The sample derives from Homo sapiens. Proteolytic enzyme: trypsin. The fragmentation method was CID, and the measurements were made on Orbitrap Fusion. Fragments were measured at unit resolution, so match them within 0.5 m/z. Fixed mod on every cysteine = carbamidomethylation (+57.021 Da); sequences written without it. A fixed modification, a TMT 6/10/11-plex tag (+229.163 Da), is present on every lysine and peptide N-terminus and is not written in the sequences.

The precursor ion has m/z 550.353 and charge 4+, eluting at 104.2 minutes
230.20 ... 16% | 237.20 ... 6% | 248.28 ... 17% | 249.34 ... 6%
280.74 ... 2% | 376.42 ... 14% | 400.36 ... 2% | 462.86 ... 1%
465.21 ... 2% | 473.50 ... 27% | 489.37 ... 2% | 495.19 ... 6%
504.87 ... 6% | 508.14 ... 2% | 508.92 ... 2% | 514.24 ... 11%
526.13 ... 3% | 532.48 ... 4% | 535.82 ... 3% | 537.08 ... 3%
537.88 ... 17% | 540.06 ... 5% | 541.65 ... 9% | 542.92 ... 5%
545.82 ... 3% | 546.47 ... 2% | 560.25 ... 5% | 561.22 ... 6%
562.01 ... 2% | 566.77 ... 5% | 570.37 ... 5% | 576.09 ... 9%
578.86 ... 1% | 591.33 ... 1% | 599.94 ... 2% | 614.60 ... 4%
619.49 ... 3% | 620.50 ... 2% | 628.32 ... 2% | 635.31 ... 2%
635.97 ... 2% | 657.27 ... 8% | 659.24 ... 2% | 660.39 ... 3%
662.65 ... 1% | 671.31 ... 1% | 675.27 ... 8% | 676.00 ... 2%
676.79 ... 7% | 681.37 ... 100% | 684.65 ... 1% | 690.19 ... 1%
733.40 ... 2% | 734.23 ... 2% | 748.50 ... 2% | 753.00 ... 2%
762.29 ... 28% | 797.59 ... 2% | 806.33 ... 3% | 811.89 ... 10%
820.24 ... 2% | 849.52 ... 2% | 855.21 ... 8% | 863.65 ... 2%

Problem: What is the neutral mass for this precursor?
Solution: That works out to 2197.383 Da: (m/z − 1.00728) × 4.

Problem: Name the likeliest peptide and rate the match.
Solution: LAFVIRIRGINGVSPK (99%)

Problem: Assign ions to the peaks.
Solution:
376.42	y1
473.50	y2
514.24	b12³⁺
560.25	y3
576.09	b14³⁺
660.39	b4

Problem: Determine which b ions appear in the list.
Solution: b4, b12 and b14.

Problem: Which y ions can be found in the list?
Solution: y1, y2 and y3.

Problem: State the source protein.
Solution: Large ribosomal subunit protein uL30 (RPL7, P18124), residues 89 to 104.